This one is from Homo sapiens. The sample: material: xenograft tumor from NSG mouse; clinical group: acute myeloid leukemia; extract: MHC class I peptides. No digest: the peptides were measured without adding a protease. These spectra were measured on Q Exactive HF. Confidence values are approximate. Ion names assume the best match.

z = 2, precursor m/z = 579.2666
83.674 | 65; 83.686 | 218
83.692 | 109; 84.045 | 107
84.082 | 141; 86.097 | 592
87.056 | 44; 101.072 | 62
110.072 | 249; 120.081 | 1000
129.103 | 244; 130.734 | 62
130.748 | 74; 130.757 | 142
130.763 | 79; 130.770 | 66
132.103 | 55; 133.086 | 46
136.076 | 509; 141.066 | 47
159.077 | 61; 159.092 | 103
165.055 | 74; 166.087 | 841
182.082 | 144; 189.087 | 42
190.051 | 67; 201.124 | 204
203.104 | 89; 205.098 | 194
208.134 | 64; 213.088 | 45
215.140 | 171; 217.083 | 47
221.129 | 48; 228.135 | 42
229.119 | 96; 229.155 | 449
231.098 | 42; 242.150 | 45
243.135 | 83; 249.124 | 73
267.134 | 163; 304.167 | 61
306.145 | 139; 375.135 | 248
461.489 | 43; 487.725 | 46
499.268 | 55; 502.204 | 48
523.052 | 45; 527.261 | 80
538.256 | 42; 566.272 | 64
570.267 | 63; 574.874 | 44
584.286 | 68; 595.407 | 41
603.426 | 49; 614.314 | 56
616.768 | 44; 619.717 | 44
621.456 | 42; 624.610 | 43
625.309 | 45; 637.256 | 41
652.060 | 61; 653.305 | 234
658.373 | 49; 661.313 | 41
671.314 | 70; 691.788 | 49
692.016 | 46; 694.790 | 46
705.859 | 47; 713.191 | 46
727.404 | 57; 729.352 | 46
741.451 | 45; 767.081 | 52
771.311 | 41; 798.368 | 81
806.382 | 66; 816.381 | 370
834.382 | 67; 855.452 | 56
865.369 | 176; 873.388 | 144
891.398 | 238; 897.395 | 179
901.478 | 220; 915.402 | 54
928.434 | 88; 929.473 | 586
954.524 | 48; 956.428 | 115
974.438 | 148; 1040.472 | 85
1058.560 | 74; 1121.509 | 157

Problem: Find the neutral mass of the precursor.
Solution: 1156.519 Da, where the mass equals 2 times (m/z − 1.00728).

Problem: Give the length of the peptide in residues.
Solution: It contains 10 residues.

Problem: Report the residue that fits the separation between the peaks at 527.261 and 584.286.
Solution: A residue mass of 57.021, that of glycine (G), matches the observed gap of 57.025.

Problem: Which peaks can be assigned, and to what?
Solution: 166.087 y1 +F; 267.134 y2 +T; 915.402 y8; 243.135 b2 +EL; 527.261 b4 +FH; 584.286 b5 +G; 671.314 b6 +S; 834.382 b7 +Y; 891.398 b8 +G; 249.124 y2-H2O; 306.145 y3-H2O; 897.395 y8-H2O; 566.272 b5-H2O; 653.305 b6-H2O; 816.381 b7-H2O; 873.388 b8-H2O; 974.438 b9-H2O; 487.725 b9-H2O++; 215.140 a2; 499.268 a4; 806.382 a7; 570.267 p-H2O++; 141.066 int GT-H2O; 159.077 int GT; 84.045 imm E-H2O; 86.097 imm L/I; 110.072 imm H; 120.081 imm F; 136.076 imm Y

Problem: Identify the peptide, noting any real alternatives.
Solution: ELFHGSYGTF 0.99

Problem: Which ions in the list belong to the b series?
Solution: b2, b4, b5, b6, b7 and b8.

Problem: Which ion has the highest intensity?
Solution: The ion at m/z 120.081 is imm F, corresponding to the immonium ion of phenylalanine.

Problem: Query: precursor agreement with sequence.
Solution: Against the calculated m/z of 579.2667, the error is -0.2 ppm.

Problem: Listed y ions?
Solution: y1, y2 and y8.